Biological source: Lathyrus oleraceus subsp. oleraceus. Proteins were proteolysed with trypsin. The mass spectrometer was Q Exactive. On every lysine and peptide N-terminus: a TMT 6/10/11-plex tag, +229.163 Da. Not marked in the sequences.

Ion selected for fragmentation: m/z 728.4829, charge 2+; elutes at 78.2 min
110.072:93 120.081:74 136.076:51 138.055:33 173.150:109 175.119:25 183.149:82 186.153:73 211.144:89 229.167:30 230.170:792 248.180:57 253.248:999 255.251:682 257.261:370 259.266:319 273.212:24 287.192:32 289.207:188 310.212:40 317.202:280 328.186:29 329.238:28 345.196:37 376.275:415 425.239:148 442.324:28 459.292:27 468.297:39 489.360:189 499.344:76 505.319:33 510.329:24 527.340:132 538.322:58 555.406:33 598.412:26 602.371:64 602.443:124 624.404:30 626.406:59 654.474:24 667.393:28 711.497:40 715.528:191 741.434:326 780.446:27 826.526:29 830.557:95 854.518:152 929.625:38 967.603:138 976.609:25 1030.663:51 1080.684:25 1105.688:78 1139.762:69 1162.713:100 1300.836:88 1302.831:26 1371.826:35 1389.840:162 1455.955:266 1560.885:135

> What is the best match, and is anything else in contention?
SPLVDLLIK
Confidence: secure, 99%
Next best: none

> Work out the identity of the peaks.
230.17 cleaved tag, 376.28 y1, 741.43 b5, 317.20 b1, 1455.96 parent, 715.53 y4, 489.36 y2, 289.21 a1, 854.52 b6, 425.24 PLVD internal, 967.60 b7, 527.34 b3, 602.44 y3, 830.56 y5, 499.34 a3, 1139.76 y8, 626.41 b4, 538.32 PLVDL internal, 310.21 PLV internal, 929.63 y6, 328.19 LVD internal, 826.53 a6, 598.41 a4, 1080.68 b8

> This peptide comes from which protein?
Altered inheritance of mitochondria protein 1 (KIW84_011109, A0A9D5BC66, Pisum sativum), residues 559 to 567.

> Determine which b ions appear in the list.
b1, b3, b4, b5, b6, b7 and b8.

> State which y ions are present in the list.
y1, y2, y3, y4, y5, y6 and y8.